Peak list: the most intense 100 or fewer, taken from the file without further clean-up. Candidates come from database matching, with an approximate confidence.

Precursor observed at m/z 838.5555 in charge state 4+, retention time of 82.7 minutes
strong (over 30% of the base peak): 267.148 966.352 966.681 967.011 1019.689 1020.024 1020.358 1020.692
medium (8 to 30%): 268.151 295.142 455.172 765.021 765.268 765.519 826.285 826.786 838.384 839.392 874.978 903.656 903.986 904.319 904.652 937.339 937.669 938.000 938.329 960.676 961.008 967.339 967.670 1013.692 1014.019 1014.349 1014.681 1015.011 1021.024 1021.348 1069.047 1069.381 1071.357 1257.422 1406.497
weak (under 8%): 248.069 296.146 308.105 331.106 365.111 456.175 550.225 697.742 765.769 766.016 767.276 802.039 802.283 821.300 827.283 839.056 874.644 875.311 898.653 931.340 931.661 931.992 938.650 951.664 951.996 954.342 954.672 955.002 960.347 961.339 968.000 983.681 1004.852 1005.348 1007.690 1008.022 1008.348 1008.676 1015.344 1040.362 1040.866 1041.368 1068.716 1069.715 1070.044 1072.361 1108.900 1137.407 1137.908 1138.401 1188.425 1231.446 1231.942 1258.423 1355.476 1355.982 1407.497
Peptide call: FFC[Carbamidomethyl]STSC[Carbamidomethyl]STGHANNEPC[Carbamidomethyl]HGEGSC[Carbamidomethyl]GC[Carbamidomethyl]K[Carbamidomethyl]C[Carbamidomethyl]GE (highly likely, 85%)
Molecular formula: C129H191N43O51S6; Monoisotopic mass: 3350.1998 Da; Backbone bonds with an ion: 18 of 28; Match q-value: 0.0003; Precursor neutral mass: 3350.193 Da; Stretches of unproven order: S8-T9, N13-E15, P16-C17, G19-E20, G21-C23, G24-C25, C27-G28
Ions assigned:
248.069  C[Carbamidomethyl]S internal
267.148  a2
268.151  a2 isotope
295.142  b2
296.146  b2 isotope
308.105  FC[Carbamidomethyl] internal
365.111  y3
455.172  b3
456.175  b3 isotope
550.225  y4
697.742  y12++
765.021  y27++++
765.268  y27++++ isotope
765.519  y27++++ 2nd isotope
765.769  y27++++ 3rd isotope
767.276  y6
821.300  y22+++
826.285  y14++
826.786  y14++ isotope
827.283  y14++ 2nd isotope
874.644  y23+++
874.978  y23+++ isotope
875.311  y23+++ 2nd isotope
903.656  y24+++
903.986  y24+++ isotope
904.319  y24+++ 2nd isotope
904.652  y24+++ 3rd isotope
937.339  y25+++
937.669  y25+++ isotope
938.000  y25+++ 2nd isotope
938.329  y25+++ 3rd isotope
966.352  y26+++
966.681  y26+++ isotope
967.011  y26+++ 2nd isotope
967.339  y26+++ 3rd isotope
1004.852  y17++
1005.348  y17++ isotope
1019.689  y27+++
1020.024  y27+++ isotope
1020.358  y27+++ 2nd isotope
1020.692  y27+++ 3rd isotope
1040.362  y18++
1040.866  y18++ isotope
1041.368  y18++ 2nd isotope
1068.716  b28+++
1069.047  b28+++ isotope
1069.381  b28+++ 2nd isotope
1069.715  b28+++ 3rd isotope
1071.357  y9
1072.361  y9 isotope
1108.900  y19++
1137.407  y20++
1137.908  y20++ isotope
1138.401  y20++ 2nd isotope
1231.446  y22++
1231.942  y22++ isotope
1257.422  y11
1258.423  y11 isotope

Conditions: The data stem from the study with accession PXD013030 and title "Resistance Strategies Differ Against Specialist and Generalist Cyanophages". Conditions of this sample: organism: Synechococcus; treatment: cyanophage infection. The digest was prepared with trypsin. Peptides were fragmented with HCD and the spectra were recorded on Q Exactive.